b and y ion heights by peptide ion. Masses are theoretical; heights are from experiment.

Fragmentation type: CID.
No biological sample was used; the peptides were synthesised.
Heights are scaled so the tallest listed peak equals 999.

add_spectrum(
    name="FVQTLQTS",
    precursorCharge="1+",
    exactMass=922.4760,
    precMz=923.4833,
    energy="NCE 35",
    mz=np.array([335.156, 375.203, 476.250, 549.288, 589.334, 677.346, 717.393, 818.441]),
    I=np.array([30, 80, 70, 60, 519, 130, 490, 999]),
    annotation=["y3", "b3", "b4", "y5", "b5", "y6", "b6", "b7"]
)

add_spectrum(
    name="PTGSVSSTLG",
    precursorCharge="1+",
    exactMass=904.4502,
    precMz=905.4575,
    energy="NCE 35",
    mz=np.array([256.129, 343.161, 377.203, 442.230, 464.235, 529.262, 563.304, 616.294, 650.336, 707.357, 717.341, 808.405, 830.425]),
    I=np.array([35, 70, 70, 245, 88, 280, 70, 193, 35, 210, 245, 35, 999]),
    annotation=["b3", "b4", "y4", "b5", "y5", "b6", "y6", "b7", "y7", "y8", "b8", "y9", "b9"]
)

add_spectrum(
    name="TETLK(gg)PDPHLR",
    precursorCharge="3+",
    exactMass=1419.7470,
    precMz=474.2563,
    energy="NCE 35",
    mz=np.array([175.119, 213.135, 231.098, 261.661, 288.203, 332.145, 344.187, 367.701, 425.262, 445.229, 450.227, 488.770, 522.315, 545.312, 595.836, 637.342, 660.357, 687.367, 734.394, 899.447]),
    I=np.array([20, 70, 160, 999, 60, 30, 10, 270, 80, 20, 30, 200, 130, 150, 709, 20, 30, 110, 100, 120]),
    annotation=["y1", "y3++", "b2", "y4++", "y2", "b3", "b5++", "y6++", "y3", "b4", "b7++", "y7++", "y4", "y8++", "y9++", "y5", "y10++", "b5", "y6", "b7"]
)